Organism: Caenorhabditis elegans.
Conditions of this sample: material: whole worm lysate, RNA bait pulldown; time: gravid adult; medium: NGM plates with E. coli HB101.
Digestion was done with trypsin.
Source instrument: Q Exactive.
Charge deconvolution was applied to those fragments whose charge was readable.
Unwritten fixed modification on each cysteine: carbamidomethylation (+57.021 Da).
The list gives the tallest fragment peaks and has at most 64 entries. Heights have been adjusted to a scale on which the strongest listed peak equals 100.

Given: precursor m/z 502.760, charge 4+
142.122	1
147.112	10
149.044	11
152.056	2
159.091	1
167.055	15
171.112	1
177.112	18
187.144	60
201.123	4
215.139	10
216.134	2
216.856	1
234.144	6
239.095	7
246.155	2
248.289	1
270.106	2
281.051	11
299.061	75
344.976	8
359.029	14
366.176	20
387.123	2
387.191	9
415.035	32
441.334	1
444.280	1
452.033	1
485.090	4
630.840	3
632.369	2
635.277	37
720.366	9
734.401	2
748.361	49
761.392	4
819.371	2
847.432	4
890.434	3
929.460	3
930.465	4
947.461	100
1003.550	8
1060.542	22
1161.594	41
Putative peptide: DIHPGDLVTIGECR(+0.98)PLSK
Match probability: 0.90
Formula: C86H142N24O29S; Calculated monoisotopic mass: 2007.0095 Da; Share of listed intensity explained: 63%; Backbone bonds with an ion: 12 of 17; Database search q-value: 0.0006; Source protein: Small ribosomal subunit protein uS17 (rps-11, Q20206); Residues: 116-133; Order taken from the database: D1-H3, P4-D6, P15-L16
Fragment assignments:
mz,ion
147.112,y1
171.112,internal-IG
187.144,internal-TI-CO
201.123,y5+++
215.139,internal-TI
216.134,y2-H2O
234.144,y2
270.106,internal-PGD
366.176,b3
444.280,y4
630.840,y11++
635.277,b6
720.366,a7
748.361,b7
761.392,y6
847.432,b8
890.434,y7
929.460,y8-H2O
930.465,b9-H2O
947.461,y8
1060.542,y9
1161.594,y10